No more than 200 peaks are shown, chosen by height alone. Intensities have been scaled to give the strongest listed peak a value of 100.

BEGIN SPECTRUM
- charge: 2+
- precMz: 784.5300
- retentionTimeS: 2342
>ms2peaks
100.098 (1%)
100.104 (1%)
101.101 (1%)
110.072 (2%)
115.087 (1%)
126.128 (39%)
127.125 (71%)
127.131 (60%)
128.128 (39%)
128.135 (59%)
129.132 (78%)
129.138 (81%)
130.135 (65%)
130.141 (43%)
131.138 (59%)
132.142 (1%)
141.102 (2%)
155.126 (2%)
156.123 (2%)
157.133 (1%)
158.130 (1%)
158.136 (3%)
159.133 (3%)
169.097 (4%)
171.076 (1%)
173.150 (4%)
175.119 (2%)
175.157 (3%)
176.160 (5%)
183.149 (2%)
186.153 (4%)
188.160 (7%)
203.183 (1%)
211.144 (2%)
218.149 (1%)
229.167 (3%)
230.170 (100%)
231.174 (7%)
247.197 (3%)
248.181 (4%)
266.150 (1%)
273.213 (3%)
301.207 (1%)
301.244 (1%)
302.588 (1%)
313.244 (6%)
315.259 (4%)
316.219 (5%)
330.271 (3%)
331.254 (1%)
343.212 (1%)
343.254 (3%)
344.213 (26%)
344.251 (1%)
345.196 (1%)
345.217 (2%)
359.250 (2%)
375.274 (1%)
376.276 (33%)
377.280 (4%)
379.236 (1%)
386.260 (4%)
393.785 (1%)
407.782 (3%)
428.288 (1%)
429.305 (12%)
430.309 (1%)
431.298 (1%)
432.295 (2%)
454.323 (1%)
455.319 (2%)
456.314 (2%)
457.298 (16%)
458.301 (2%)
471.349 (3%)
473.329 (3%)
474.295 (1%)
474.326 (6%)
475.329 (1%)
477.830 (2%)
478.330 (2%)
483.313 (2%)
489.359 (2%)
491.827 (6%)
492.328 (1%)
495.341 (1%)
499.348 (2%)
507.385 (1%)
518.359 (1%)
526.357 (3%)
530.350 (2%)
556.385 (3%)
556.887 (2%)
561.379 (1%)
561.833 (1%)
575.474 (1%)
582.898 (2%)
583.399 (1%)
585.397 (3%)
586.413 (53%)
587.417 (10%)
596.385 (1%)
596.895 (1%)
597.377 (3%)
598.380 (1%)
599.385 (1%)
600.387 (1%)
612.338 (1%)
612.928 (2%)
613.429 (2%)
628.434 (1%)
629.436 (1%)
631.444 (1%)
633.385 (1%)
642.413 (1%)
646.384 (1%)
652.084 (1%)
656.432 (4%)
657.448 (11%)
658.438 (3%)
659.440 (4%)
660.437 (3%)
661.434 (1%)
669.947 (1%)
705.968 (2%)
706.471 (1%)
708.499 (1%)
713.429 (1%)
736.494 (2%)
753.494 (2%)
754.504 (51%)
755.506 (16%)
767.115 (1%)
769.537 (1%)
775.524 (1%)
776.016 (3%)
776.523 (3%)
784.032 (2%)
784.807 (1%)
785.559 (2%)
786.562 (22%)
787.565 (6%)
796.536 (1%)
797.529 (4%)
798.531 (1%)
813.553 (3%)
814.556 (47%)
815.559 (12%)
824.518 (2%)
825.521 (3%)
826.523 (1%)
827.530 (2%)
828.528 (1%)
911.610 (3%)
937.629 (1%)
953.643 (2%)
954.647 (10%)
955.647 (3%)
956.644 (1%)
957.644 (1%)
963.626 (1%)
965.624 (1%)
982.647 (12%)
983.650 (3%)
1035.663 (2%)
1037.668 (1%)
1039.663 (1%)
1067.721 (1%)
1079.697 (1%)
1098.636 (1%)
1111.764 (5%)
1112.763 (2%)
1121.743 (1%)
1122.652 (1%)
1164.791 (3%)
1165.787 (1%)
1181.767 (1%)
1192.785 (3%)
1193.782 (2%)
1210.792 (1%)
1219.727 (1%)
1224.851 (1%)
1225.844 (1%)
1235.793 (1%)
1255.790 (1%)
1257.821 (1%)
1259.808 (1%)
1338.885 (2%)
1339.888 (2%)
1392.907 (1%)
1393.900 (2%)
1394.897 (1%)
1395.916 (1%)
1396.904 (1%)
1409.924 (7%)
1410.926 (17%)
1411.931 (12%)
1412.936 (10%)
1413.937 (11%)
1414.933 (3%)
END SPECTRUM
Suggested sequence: (tmt)-NLK(tmt)PAPIK(tmt) 99%
Molecular formula: C65[13C]12H133N14[15N]3O16; Precursor error: +1.6 ppm; Explained intensity: 82%; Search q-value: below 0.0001; Source protein: Pregnancy zone protein (Pzp, Q61838); Protein's organism: Mus musculus; Stretches of unproven order: none
Annotation: 126.128 [tag reporter], 127.125 [tag reporter], 127.131 [tag reporter], 128.128 [tag reporter], 128.135 [tag reporter], 129.132 [tag reporter], 129.138 [tag reporter], 130.135 [tag reporter], 130.141 [tag reporter], 131.138 [tag reporter], 132.142 [tag reporter isotope], 141.102 [internal-PA-28], 169.097 [internal-PA], 183.149 [internal-PI-28], 211.144 [internal-PI], 230.170 [cleaved tag], 231.174 [cleaved tag isotope], 266.150 [internal-PAP], 316.219 [a1], 344.213 [b1], 345.217 [b1 isotope], 359.250 [y1-17], 376.276 [y1], 377.280 [y1 isotope], 379.236 [internal-PAPI], 429.305 [a2], 430.309 [a2 isotope], 455.319 [internal-K(tmt)P], 457.298 [b2], 458.301 [b2 isotope], 471.349 [y2-18], 483.313 [b5-17(2+)], 489.359 [y2], 491.827 [b5(2+)], 492.328 [b5(2+) isotope], 526.357 [internal-K(tmt)PA], 556.385 [y6(2+)], 556.887 [y6(2+) isotope], 586.413 [y3], 587.417 [y3 isotope], 596.895 [b7(2+)], 612.928 [y7(2+)], 613.429 [y7(2+) isotope], 657.448 [y4], 754.504 [y5], 755.506 [y5 isotope], 775.524 [precursor-18(2+)], 776.016 [precursor-17(2+)], 776.523 [precursor-17(2+) isotope], 786.562 [a3], 787.565 [a3 isotope], 797.529 [b3-17], 798.531 [b3-17 isotope], 814.556 [b3], 815.559 [b3 isotope], 911.610 [b4], 954.647 [a5], 955.647 [a5 isotope], 956.644 [a5 2nd isotope], 965.624 [b5-17], 982.647 [b5], 983.650 [b5 isotope], 1079.697 [b6], 1111.764 [y6], 1112.763 [y6 isotope], 1164.791 [a7], 1165.787 [a7 isotope], 1192.785 [b7], 1193.782 [b7 isotope], 1224.851 [y7], 1225.844 [y7 isotope]

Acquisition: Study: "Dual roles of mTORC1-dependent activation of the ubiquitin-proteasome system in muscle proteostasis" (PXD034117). The origin of the sample is Mus musculus. Recorded for this sample: material: skeletal muscle. Proteolysis: trypsin. Analysis was carried out on Q Exactive HF.